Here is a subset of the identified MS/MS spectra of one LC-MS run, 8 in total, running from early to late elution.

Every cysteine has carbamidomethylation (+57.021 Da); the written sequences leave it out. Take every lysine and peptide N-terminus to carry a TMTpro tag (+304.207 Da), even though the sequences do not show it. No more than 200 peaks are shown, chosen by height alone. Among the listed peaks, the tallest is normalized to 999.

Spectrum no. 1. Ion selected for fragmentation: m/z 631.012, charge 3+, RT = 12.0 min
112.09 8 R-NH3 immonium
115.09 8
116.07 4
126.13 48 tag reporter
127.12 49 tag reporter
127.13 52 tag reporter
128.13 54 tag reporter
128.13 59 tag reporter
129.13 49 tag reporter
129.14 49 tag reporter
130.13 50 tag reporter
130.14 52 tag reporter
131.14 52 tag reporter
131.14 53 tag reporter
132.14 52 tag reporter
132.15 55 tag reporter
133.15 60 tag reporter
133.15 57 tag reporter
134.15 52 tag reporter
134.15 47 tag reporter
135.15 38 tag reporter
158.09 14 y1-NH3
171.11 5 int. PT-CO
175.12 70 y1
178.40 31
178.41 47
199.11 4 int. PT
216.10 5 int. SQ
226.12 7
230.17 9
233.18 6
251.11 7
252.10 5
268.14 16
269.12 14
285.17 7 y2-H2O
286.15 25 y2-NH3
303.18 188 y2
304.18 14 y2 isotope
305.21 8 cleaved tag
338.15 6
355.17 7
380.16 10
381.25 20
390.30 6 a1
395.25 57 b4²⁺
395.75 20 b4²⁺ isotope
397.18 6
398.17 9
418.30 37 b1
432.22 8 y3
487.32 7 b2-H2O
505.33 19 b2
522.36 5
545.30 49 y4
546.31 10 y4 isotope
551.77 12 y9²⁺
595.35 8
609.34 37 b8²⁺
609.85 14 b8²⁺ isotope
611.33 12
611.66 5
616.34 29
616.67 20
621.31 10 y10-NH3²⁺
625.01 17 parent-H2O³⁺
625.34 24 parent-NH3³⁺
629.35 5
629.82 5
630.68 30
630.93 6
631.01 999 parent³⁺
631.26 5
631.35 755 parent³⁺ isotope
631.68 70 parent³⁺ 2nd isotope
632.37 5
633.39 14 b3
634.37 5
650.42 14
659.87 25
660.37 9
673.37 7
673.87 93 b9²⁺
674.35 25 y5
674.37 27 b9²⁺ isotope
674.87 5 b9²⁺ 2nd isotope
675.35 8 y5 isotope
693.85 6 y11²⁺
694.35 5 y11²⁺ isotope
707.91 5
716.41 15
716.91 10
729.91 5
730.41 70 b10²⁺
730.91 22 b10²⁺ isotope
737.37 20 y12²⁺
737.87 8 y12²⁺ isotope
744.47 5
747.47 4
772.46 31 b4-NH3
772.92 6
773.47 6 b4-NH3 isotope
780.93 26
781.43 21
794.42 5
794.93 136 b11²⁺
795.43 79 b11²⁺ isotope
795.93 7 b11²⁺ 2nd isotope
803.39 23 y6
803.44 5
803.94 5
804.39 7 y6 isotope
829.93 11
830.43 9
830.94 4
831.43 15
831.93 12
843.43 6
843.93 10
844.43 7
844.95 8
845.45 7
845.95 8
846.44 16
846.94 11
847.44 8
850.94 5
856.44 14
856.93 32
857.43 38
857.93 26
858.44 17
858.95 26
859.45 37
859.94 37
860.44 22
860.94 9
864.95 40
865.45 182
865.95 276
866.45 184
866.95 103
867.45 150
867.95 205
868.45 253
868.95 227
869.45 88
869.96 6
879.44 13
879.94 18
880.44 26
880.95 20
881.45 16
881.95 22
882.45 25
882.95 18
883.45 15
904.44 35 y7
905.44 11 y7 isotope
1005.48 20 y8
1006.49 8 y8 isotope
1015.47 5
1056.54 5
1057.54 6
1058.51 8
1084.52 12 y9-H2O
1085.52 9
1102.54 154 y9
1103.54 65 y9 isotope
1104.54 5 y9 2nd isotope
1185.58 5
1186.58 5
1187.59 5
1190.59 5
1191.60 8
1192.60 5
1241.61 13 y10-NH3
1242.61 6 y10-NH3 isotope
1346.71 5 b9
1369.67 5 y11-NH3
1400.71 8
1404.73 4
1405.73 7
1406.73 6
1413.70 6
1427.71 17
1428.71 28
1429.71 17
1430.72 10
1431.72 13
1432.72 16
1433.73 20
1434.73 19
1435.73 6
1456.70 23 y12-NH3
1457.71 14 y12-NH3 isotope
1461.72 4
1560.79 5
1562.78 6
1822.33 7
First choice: LSQRPTTEELEQR 0.99
Modified residues: only the fixed ones
Theoretical neutral mass: 1890.0131 Da
Protein: Phosphatase and actin regulator 2 (PHACTR2, O75167)
Order not fixed by the main ion series: none

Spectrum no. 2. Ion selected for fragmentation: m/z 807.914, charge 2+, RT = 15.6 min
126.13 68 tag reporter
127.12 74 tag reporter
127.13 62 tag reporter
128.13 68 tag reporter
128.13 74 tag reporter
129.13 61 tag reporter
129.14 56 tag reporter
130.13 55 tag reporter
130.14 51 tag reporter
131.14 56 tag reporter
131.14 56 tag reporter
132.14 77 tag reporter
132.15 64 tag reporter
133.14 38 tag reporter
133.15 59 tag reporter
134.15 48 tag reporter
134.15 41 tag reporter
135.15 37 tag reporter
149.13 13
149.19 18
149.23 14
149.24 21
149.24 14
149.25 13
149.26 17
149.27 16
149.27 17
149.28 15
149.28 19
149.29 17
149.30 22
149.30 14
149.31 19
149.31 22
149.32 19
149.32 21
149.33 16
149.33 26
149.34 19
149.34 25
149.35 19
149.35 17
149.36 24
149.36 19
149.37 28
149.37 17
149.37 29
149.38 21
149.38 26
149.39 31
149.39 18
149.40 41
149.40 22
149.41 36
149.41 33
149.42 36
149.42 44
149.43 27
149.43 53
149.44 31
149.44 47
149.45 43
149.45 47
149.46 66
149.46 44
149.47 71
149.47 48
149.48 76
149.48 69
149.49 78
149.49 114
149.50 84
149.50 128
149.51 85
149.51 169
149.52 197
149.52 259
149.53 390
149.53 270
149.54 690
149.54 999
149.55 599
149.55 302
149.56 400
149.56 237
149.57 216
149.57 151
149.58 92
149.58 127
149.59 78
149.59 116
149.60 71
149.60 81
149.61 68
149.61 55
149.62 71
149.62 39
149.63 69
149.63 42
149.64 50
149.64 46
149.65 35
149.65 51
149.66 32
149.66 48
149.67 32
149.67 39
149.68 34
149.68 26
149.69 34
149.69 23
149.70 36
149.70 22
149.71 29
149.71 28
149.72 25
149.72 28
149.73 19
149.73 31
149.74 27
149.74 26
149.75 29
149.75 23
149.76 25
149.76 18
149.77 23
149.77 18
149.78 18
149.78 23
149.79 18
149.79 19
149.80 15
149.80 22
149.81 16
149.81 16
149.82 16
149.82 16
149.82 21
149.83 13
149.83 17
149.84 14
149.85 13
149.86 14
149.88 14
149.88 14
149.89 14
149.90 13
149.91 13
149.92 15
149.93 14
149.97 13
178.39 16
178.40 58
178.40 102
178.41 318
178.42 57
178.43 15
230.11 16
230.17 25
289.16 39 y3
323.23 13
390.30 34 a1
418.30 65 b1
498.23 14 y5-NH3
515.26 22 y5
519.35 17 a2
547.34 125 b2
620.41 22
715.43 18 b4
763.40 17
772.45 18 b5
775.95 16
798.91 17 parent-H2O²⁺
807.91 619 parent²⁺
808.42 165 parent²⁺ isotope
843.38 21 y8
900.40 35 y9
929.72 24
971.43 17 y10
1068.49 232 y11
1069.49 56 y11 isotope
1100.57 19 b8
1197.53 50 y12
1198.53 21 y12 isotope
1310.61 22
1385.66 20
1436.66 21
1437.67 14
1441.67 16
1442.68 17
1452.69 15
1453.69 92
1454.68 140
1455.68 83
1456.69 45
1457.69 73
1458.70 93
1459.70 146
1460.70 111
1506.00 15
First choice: LEPAGPACPEGGR 0.90
Modified residues: only the fixed ones
Theoretical neutral mass: 1613.8156 Da
Protein: Conserved oligomeric Golgi complex subunit 8 (COG8, Q96MW5)
Order not fixed by the main ion series: P6-C8, P9-E10, G11-R13

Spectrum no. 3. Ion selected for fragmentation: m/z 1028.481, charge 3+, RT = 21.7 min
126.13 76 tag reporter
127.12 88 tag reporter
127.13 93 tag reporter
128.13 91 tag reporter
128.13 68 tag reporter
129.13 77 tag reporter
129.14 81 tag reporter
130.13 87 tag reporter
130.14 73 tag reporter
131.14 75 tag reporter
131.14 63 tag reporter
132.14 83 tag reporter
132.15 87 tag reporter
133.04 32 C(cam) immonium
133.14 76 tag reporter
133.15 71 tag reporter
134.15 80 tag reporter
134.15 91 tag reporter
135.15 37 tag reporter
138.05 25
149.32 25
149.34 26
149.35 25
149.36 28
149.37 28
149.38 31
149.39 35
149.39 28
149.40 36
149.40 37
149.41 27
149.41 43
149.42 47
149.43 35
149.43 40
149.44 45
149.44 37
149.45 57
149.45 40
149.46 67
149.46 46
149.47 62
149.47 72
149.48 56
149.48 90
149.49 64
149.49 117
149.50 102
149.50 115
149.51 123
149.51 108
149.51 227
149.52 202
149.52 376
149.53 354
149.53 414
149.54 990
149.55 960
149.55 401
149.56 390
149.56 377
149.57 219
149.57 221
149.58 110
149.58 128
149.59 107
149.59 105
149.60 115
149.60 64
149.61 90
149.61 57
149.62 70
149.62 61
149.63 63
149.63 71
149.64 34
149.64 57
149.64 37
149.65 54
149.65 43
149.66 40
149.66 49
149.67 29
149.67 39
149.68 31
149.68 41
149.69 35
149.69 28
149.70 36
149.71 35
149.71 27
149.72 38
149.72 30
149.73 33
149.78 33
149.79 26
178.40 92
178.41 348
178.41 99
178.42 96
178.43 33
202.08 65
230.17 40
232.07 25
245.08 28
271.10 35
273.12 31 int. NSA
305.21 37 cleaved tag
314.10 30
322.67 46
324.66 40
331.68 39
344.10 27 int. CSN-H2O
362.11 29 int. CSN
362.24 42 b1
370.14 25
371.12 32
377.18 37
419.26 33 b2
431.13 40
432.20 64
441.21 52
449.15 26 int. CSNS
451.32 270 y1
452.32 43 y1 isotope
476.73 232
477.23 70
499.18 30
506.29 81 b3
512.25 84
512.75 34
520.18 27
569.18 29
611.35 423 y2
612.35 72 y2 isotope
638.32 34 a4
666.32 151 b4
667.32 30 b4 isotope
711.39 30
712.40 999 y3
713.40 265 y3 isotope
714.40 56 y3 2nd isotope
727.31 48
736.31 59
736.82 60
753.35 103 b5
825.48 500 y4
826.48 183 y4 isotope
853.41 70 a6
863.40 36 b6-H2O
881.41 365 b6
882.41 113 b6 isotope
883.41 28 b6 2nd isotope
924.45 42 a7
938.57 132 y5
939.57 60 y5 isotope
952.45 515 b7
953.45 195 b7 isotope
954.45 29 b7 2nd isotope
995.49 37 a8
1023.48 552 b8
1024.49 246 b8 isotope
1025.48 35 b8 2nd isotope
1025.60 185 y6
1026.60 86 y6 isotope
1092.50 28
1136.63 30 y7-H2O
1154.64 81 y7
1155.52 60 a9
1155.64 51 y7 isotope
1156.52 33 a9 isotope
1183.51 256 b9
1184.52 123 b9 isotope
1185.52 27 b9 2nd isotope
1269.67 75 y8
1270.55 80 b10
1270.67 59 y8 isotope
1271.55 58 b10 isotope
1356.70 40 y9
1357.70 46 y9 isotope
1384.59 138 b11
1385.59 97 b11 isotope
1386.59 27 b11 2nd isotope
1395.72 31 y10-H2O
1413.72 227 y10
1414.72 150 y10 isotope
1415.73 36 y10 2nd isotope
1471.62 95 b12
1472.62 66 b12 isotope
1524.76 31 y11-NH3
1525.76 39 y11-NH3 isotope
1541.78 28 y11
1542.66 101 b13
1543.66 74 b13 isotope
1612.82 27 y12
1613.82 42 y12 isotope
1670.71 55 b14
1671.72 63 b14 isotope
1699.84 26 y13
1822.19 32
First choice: GGSCSQAACSNSAQGSDESLITCK 0.99
Modified residues: only the fixed ones
Theoretical neutral mass: 3082.4251 Da
Protein: HLA class I histocompatibility antigen, C alpha chain (HLA-C, P10321)
Order not fixed by the main ion series: none

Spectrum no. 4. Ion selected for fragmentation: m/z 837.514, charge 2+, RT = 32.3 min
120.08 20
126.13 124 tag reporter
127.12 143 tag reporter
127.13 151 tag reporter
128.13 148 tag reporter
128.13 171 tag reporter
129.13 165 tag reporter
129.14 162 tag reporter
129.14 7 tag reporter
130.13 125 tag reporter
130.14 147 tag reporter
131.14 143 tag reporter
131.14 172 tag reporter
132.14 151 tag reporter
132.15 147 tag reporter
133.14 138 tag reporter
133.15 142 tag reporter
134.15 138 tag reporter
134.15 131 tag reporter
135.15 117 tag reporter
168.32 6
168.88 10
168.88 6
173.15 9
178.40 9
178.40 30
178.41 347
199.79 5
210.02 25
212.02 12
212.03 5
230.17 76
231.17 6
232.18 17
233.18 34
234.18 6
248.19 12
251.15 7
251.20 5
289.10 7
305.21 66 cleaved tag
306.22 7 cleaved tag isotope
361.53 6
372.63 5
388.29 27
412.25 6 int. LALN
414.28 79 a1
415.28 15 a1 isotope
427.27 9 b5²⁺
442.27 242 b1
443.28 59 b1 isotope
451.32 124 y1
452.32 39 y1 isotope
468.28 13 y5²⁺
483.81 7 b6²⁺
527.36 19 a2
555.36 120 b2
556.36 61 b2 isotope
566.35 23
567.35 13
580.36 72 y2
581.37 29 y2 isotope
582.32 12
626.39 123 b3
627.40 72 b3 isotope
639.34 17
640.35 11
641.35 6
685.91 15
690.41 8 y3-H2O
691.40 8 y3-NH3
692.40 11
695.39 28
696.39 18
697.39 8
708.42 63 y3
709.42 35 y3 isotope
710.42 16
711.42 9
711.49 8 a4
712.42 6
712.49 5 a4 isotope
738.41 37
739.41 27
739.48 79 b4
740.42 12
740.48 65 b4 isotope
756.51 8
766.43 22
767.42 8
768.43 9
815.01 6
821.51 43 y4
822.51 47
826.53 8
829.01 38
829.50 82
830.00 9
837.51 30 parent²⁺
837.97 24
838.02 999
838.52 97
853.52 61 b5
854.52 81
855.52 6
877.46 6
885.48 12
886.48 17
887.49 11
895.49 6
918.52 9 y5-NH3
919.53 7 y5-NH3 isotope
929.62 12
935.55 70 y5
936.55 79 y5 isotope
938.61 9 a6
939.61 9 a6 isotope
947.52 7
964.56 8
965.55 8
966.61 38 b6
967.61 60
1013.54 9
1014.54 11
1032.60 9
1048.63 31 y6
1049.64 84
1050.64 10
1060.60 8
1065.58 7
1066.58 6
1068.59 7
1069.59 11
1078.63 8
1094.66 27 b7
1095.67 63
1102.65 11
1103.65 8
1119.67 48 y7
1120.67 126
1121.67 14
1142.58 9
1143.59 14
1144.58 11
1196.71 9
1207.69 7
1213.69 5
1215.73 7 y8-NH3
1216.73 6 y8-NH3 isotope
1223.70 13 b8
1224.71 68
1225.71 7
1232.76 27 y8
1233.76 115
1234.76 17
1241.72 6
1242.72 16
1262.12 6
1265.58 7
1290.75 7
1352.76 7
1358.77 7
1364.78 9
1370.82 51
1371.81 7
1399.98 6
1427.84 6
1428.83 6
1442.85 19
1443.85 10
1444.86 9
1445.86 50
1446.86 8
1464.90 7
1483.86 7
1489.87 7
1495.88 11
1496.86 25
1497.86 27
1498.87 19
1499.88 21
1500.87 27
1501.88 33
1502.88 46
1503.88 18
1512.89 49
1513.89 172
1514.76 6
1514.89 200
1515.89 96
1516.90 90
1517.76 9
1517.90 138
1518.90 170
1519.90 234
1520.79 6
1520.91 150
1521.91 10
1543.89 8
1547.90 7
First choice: HLALNLQEK 0.99
Modified residues: only the fixed ones
Theoretical neutral mass: 1673.0121 Da
Protein: Structural maintenance of chromosomes protein 1A (SMC1A, Q14683)
Order not fixed by the main ion series: none

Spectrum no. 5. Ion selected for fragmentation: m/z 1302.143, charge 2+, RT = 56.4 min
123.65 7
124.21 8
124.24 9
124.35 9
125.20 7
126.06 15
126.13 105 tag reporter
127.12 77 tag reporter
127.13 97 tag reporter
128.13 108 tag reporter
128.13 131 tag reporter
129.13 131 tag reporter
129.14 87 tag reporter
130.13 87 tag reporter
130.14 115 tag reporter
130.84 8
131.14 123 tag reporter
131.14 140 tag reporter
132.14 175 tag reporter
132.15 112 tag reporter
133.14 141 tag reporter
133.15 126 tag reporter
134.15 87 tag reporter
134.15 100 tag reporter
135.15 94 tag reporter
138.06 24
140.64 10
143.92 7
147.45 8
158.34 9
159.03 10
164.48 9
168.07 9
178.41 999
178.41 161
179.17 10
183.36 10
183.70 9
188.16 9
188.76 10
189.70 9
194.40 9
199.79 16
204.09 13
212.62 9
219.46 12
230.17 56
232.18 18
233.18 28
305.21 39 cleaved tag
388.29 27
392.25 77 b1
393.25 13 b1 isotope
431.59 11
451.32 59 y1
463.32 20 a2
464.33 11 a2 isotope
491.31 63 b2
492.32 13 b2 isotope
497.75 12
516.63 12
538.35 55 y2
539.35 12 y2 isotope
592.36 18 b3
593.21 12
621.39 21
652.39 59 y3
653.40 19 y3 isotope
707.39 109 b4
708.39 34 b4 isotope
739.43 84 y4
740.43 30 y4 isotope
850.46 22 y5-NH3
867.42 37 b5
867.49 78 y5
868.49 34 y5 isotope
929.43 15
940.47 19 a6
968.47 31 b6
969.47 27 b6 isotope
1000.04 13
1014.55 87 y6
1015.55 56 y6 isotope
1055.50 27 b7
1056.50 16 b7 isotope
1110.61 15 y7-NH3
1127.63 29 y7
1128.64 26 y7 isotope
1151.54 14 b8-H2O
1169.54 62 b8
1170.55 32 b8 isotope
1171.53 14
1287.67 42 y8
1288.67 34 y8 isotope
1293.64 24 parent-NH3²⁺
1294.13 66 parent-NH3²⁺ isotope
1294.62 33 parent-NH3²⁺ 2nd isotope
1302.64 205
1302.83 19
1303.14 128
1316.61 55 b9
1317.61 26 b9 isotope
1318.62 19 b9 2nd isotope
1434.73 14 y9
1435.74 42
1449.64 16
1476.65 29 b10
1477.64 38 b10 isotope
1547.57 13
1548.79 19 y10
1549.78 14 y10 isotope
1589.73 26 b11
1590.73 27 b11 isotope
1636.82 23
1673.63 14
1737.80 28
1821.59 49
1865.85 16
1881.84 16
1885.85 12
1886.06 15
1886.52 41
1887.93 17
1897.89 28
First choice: SVTDCTSNFCLFQSNSK 0.99
Modified residues: only the fixed ones
Theoretical neutral mass: 2602.2653 Da
Protein: Serotransferrin (TF, Q29443)
Order not fixed by the main ion series: none

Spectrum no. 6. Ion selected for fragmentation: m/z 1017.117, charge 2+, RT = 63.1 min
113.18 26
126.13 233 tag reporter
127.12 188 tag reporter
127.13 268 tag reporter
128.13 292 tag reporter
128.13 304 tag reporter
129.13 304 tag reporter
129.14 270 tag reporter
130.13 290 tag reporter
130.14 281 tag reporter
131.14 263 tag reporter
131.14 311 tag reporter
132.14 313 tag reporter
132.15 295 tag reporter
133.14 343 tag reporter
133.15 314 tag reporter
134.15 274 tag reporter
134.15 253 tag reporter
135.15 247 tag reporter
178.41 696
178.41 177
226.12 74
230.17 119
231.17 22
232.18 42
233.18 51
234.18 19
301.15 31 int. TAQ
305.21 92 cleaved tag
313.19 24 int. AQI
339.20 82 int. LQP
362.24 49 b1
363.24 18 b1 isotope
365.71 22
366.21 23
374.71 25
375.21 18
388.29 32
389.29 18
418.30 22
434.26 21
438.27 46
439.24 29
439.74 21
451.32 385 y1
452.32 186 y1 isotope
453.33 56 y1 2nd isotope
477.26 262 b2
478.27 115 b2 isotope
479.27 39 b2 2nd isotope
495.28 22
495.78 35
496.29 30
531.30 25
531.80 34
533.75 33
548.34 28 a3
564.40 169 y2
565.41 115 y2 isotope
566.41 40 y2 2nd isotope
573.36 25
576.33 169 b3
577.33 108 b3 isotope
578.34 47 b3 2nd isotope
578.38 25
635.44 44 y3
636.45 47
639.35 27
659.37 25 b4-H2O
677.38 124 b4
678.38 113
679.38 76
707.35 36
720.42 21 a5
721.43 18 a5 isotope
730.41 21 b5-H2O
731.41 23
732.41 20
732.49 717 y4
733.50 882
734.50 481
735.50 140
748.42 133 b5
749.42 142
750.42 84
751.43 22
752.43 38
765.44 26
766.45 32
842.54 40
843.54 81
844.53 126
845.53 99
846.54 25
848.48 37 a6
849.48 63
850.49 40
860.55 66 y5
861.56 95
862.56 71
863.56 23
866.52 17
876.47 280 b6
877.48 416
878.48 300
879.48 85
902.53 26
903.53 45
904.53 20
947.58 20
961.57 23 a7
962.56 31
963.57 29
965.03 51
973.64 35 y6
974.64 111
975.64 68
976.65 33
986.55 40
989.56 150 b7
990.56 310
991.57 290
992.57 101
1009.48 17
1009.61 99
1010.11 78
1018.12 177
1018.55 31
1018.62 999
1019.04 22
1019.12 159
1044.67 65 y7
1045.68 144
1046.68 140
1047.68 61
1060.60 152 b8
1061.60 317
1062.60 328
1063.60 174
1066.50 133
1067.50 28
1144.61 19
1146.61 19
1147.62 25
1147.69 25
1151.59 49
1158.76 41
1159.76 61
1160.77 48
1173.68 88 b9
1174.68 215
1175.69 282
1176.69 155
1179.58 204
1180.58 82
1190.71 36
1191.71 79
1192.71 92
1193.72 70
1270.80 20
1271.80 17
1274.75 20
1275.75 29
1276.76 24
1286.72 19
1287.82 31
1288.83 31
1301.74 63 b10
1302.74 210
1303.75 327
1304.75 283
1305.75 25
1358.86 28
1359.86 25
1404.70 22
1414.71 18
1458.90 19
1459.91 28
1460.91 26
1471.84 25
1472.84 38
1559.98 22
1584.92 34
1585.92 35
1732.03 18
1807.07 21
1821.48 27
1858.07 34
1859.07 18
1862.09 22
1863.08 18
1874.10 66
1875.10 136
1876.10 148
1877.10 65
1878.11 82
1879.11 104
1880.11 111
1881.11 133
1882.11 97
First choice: GDVTAQIALQPALK 0.99
Modified residues: only the fixed ones
Theoretical neutral mass: 2032.2178 Da
Protein: Superoxide dismutase [Mn], mitochondrial (SOD2, P04179)
Order not fixed by the main ion series: none

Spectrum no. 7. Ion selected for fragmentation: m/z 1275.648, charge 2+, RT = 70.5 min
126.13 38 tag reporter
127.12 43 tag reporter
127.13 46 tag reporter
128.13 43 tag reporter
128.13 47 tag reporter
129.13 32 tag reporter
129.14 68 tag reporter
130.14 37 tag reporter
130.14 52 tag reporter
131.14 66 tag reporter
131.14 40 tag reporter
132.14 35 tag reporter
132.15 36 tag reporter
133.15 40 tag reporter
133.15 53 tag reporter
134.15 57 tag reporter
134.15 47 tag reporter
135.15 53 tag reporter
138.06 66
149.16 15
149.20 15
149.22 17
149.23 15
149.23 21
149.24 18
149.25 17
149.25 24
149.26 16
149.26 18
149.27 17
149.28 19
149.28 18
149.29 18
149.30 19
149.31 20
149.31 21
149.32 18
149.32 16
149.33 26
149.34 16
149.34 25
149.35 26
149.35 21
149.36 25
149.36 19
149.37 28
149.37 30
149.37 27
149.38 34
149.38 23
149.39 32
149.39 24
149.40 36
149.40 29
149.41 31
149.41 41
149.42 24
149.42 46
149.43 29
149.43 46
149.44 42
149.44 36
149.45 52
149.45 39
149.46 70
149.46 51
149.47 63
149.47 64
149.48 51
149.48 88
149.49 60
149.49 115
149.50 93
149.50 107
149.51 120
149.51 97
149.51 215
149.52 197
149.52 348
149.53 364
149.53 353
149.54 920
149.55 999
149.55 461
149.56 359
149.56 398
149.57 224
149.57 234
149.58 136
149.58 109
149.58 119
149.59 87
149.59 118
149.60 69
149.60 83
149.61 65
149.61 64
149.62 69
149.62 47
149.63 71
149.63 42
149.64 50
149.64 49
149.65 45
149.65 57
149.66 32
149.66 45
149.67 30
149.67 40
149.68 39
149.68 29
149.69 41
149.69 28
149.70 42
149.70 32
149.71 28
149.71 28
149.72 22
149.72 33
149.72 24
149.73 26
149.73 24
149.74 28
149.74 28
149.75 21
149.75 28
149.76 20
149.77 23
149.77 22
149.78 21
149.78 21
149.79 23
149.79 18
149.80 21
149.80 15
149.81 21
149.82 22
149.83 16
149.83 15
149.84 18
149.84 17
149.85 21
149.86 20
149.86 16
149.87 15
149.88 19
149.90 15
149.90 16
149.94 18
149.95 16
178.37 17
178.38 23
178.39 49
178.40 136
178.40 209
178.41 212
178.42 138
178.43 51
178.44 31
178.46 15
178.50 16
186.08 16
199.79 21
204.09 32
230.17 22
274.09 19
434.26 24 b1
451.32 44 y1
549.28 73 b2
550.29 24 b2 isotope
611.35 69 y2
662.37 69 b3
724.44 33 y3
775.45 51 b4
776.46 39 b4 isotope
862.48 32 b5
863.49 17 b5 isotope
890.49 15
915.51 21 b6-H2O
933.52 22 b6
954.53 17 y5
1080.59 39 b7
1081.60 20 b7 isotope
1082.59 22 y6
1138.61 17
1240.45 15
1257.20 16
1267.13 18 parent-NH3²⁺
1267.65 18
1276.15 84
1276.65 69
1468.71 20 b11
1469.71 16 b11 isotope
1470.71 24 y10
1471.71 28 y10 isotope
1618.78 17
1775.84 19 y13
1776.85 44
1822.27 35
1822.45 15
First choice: EDLISAFGTDDQTEICK 0.90
Modified residues: only the fixed ones
Theoretical neutral mass: 2549.2816 Da
Protein: Ribosome maturation protein SBDS (SBDS, Q9Y3A5)
Order not fixed by the main ion series: G8-D11, T13-E14

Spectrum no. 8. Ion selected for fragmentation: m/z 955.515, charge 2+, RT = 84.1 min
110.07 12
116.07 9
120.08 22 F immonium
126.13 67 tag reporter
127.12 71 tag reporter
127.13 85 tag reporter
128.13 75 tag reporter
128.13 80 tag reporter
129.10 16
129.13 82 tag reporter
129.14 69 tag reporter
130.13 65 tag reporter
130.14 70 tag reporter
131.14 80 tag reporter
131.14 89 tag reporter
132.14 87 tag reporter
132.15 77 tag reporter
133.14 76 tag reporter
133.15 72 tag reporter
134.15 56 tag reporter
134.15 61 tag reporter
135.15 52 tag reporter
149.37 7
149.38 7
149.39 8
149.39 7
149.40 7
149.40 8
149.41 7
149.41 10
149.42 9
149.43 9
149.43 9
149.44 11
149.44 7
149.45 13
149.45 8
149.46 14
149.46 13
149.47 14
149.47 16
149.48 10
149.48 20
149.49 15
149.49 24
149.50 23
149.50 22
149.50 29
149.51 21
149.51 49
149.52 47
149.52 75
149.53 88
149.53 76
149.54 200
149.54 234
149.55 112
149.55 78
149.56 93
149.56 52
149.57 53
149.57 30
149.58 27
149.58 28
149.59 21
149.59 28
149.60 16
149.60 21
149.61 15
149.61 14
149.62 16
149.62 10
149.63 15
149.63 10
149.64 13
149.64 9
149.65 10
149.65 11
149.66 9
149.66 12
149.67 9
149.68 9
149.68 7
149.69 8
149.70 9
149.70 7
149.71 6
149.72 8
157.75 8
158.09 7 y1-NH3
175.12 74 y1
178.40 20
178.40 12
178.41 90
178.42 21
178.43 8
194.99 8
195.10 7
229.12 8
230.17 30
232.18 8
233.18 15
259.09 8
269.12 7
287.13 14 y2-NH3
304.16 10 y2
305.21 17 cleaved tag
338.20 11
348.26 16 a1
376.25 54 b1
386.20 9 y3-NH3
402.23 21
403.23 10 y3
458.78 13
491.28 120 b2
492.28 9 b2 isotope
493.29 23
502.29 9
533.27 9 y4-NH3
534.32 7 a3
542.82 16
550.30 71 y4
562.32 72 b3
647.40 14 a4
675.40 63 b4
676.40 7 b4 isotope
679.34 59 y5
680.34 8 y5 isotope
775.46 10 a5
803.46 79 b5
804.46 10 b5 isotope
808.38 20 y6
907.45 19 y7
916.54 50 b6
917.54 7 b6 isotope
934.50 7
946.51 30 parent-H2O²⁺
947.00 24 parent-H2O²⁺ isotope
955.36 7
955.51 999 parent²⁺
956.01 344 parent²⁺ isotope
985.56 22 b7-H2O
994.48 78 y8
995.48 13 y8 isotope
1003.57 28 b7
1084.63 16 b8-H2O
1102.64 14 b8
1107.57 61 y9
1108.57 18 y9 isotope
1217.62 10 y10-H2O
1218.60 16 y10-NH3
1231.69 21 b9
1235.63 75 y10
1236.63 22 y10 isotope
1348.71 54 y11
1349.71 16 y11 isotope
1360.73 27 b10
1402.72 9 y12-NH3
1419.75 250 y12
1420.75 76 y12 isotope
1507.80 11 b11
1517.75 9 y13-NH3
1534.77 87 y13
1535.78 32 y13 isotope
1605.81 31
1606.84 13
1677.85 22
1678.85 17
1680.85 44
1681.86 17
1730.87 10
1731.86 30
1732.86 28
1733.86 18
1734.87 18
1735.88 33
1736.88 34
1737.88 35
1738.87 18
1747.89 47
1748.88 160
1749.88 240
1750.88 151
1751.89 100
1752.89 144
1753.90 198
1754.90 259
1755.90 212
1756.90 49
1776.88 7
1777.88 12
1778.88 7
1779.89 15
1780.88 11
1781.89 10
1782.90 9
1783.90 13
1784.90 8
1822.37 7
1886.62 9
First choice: ADALQLSVEEFVER 0.99
Modified residues: only the fixed ones
Theoretical neutral mass: 1909.0117 Da
Protein: Bifunctional arginine demethylase and lysyl-hydroxylase JMJD6 (JMJD6, Q6NYC1)
Order not fixed by the main ion series: none

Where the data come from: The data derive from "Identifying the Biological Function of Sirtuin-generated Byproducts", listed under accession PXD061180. The biological source of the sample is Homo sapiens. Conditions of this sample: strain: HCT116; material: cell lysate; extract: soluble fraction after 48-58 °C heat gradient; multiplexed treatments: water control, O-acetyl-ADP-ribose, ADP-ribose, nicotinamide, NAD, AMP (1 mM each). The enzyme used for digestion was trypsin. The instrument in this experiment was Orbitrap Fusion Lumos; ions were fragmented by HCD.